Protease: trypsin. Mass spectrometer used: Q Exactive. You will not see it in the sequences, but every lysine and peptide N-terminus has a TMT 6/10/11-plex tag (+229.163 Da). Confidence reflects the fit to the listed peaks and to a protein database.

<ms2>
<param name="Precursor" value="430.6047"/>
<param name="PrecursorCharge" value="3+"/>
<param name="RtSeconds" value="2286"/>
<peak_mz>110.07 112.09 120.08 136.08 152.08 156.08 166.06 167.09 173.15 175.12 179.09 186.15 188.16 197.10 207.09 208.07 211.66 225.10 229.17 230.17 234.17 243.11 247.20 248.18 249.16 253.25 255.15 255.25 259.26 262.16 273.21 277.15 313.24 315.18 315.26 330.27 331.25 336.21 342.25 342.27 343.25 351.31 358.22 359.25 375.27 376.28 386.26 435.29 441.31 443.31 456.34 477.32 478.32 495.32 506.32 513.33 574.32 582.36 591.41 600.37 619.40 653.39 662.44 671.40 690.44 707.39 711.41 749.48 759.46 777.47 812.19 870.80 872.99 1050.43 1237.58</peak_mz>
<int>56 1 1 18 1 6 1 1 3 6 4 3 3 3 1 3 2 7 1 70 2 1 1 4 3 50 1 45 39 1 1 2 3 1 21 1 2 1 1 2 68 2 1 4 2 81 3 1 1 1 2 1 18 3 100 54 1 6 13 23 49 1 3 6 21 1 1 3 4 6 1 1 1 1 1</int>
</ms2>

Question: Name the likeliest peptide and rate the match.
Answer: LYLASHK - high, 99%

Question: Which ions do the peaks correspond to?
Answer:
376.28: y1+ +K
513.33: y2+ +H
600.37: y3+ +S
671.40: y4+ +A
336.21: y4++
343.25: b1+ +L
506.32: b2+ +Y
619.40: b3+ +L
690.44: b4+ +A
777.47: b5+ +S
359.25: y1-NH3+
495.32: y2-H2O+
582.36: y3-H2O+
653.39: y4-H2O+
759.46: b5-H2O+
315.26: a1+
478.32: a2+
591.41: a3+
662.44: a4+
749.48: a5+
197.10: internal SH-CO
207.09: internal SH-H2O
225.10: internal SH
249.16: internal YL-CO
277.15: internal YL
110.07: imm. H
136.08: imm. Y
230.17: cleaved tag

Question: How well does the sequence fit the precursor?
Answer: The m/z should be 430.6042 in theory, so the error is +1.1 ppm.